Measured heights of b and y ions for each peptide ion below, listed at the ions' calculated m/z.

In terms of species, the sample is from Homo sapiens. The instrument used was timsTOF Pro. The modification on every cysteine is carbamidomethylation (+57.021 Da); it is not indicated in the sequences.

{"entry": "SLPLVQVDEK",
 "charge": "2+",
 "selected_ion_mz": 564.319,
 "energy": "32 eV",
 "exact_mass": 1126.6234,
 "moz": [276.155, 298.176, 391.182, 490.251, 618.309, 717.378, 830.462, 927.515],
 "rel": [26, 29, 32, 21, 60, 100, 31, 36],
 "ion": ["y2", "b3", "y3", "y4", "y5", "y6", "y7", "y8"]}

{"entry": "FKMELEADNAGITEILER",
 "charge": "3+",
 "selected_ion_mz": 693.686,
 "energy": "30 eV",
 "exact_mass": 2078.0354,
 "moz": [304.162, 380.714, 407.211, 417.246, 465.766, 501.285, 530.330, 536.254, 575.266, 603.777, 649.338, 659.372, 760.420, 772.402, 778.380, 849.417, 873.504, 930.525, 964.444, 1001.563, 1115.605, 1206.546],
 "rel": [19, 52, 30, 30, 52, 27, 31, 23, 24, 48, 34, 38, 100, 20, 25, 18, 48, 19, 34, 17, 38, 32],
 "ion": ["y2", "y6++", "b3", "y3", "y8++", "y9++", "y4", "b4", "b10++", "b11++", "b5", "y5", "y6", "y14++", "b6", "b7", "y7", "y8", "b8", "y9", "y10", "b11"]}

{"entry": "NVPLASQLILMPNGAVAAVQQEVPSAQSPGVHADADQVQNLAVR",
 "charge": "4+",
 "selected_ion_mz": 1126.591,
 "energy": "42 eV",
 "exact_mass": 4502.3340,
 "moz": [495.293, 582.325, 710.383, 823.467, 845.437, 888.953, 936.551, 952.982, 1032.017, 1042.564, 1049.635, 1080.543, 1180.676, 1194.599, 1258.628, 1443.229, 1519.830],
 "rel": [74, 68, 57, 100, 23, 54, 79, 90, 85, 57, 47, 33, 57, 63, 50, 96, 42],
 "ion": ["b5", "b6", "b7", "b8", "y16++", "y17++", "b9", "y18++", "y20++", "y9", "b10", "y21++", "b11", "y23++", "y24++", "y28++", "b15"]}

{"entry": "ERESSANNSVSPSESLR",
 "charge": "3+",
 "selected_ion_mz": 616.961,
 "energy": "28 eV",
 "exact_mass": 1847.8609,
 "moz": [288.203, 344.685, 375.235, 388.201, 415.194, 444.694, 488.210, 502.226, 581.260, 589.258, 591.310, 660.295, 688.362, 774.338, 775.394, 874.463, 888.381, 961.495, 975.413, 1074.481, 1161.513],
 "rel": [42, 50, 43, 70, 82, 30, 62, 41, 93, 45, 32, 29, 100, 52, 94, 29, 50, 43, 42, 30, 27],
 "ion": ["y2", "y6++", "y3", "y7++", "b3", "b8++", "b9++", "b4", "b11++", "b5", "y5", "b6", "y6", "b7", "y7", "y8", "b8", "y9", "b9", "b10", "b11"]}

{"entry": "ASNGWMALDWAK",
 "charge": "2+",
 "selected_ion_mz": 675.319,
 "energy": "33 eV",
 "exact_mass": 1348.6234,
 "moz": [273.119, 330.141, 519.256, 632.340, 703.377, 834.418, 1020.497, 1077.519],
 "rel": [100, 32, 39, 28, 72, 64, 36, 26],
 "ion": ["b3", "b4", "y4", "y5", "y6", "y7", "y8", "y9"]}

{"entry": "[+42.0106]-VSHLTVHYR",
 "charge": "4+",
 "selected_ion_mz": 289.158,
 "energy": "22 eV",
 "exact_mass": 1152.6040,
 "moz": [229.118, 338.182, 366.177, 475.241],
 "rel": [69, 100, 92, 82],
 "ion": ["b2", "y2", "b3", "y3"]}

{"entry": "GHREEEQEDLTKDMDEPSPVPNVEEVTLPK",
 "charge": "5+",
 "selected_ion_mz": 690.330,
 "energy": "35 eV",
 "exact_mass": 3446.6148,
 "moz": [351.189, 433.691, 458.297, 480.231, 498.212, 557.366, 563.311, 609.274, 612.268, 662.792, 686.408, 738.317, 753.414, 784.353, 815.451, 866.375, 914.519, 971.908, 1063.950, 1112.477, 1125.615],
 "rel": [74, 94, 89, 92, 8, 26, 78, 53, 88, 23, 83, 55, 83, 58, 62, 44, 42, 81, 48, 100, 91],
 "ion": ["b3", "b7++", "y4", "b4", "b8++", "y5", "y10++", "b5", "b10++", "b11++", "y6", "b6", "y14++", "b13++", "y7", "b7", "y8", "b16++", "b18++", "b19++", "y10"]}

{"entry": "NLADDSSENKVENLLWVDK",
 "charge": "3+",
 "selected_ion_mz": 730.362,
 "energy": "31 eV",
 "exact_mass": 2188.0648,
 "moz": [262.140, 299.171, 361.208, 414.198, 529.225, 547.287, 587.273, 660.372, 679.377, 708.815, 773.456, 787.415, 830.931, 888.444, 945.958, 981.476, 1016.541, 1038.018, 1115.609],
 "rel": [45, 29, 40, 70, 27, 28, 45, 37, 46, 62, 41, 34, 46, 27, 10, 100, 12, 20, 29],
 "ion": ["y2", "b3", "y3", "b4", "b5", "y4", "b11++", "y5", "y11++", "b13++", "y6", "y13++", "y14++", "y15++", "y16++", "y17++", "y8", "y18++", "y9"]}

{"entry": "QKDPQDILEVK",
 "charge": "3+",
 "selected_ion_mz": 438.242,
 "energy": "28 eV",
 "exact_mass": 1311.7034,
 "moz": [246.181, 372.188, 375.224, 413.209, 469.241, 471.269, 488.308, 534.272, 601.392, 712.326, 716.419, 938.494, 941.530],
 "rel": [15, 78, 63, 52, 45, 50, 100, 38, 50, 68, 95, 39, 7],
 "ion": ["y2", "b3", "y3", "b7++", "b4", "y8++", "y4", "b9++", "y5", "b6", "y6", "b8", "y8"]}

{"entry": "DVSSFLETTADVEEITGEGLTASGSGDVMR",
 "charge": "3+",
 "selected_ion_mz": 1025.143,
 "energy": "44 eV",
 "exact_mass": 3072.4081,
 "moz": [405.228, 520.255, 536.235, 577.276, 649.319, 664.308, 668.812, 719.336, 721.330, 775.878, 778.362, 808.362, 879.399, 879.409, 980.447, 980.457, 1093.531, 1150.552, 1166.521, 1279.595, 1336.616],
 "rel": [6, 32, 27, 46, 52, 31, 26, 77, 60, 39, 56, 34, 100, 66, 35, 34, 31, 59, 36, 22, 48],
 "ion": ["y3", "y4", "b5", "y5", "b6", "y6", "y14++", "y15++", "y7", "y16++", "b7", "y8", "y9", "b8", "y10", "b9", "y11", "y12", "b11", "y13", "y14"]}

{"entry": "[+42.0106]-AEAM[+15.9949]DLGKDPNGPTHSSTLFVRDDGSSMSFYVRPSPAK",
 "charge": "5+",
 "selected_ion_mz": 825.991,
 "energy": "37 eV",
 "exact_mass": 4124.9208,
 "moz": [243.098, 314.135, 315.203, 461.170, 576.197, 629.274, 655.389, 746.303, 757.377, 872.404, 874.398, 917.520, 989.424, 990.952, 1151.621],
 "rel": [77, 65, 82, 100, 85, 93, 8, 68, 63, 41, 66, 43, 21, 52, 18],
 "ion": ["b2", "b3", "y3", "b4", "b5", "b12++", "y6", "b7", "y14++", "y16++", "b8", "y8", "b9", "b19++", "y10"]}

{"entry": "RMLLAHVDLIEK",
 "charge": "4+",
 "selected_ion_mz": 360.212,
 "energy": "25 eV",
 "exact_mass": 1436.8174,
 "moz": [288.149, 361.710, 389.239, 401.233, 427.243, 468.758, 514.317, 525.300, 585.354, 617.350, 641.365, 716.419, 722.413],
 "rel": [44, 73, 61, 68, 84, 93, 35, 21, 100, 24, 26, 36, 39],
 "ion": ["b2", "b6++", "y3", "b3", "y7++", "b8++", "b4", "b9++", "b5", "y5", "y11++", "y6", "b6"]}